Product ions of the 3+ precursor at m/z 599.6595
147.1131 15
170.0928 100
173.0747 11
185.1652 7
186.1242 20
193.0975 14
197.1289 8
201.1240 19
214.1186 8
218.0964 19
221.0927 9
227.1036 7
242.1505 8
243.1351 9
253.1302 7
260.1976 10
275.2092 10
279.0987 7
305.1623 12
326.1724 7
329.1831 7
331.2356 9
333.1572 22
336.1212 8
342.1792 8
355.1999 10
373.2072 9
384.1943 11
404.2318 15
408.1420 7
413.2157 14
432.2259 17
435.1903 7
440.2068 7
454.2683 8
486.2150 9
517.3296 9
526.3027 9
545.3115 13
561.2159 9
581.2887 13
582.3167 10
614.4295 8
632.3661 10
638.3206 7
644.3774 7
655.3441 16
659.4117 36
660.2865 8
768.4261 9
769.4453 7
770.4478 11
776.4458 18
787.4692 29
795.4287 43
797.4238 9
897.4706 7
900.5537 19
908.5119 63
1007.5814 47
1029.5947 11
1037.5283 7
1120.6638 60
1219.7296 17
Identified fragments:
  147.1131 y1 +K
  275.2092 y2 +K
  632.3661 y5 +DEI
  795.4287 y6 +Y
  908.5119 y7 +L
  1007.5814 y8 +V
  1120.6638 y9 +L
  1219.7296 y10 +V
  776.4458 y14 2+
  218.0964 a2
  333.1572 internal GGAF
  408.1420 internal YDE
Call: [Carbamidomethyl]-GMGGAFVLVLYDEIKK
Probability correct: 25%
Not ruled out: [Carbamidomethyl]-GMGGAFVLVLYDELKK - 25%; GM[Carbamidomethyl]GGAFVLVLYDEIKK - 20%
Measured neutral mass: 1795.957 Da

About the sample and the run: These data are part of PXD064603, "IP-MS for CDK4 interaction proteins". organism=Homo sapiens. Sample details: strain: HEK-293T; material: cells; genotype: Flag empty vector; treatment: anti-Flag immunoprecipitation; time: 48 h after transfection; extract: Flag M2-agarose pull-down, SDS-PAGE. The protease used was trypsin. Mass spectrometer: Orbitrap Fusion Lumos. Fragmentation method: HCD.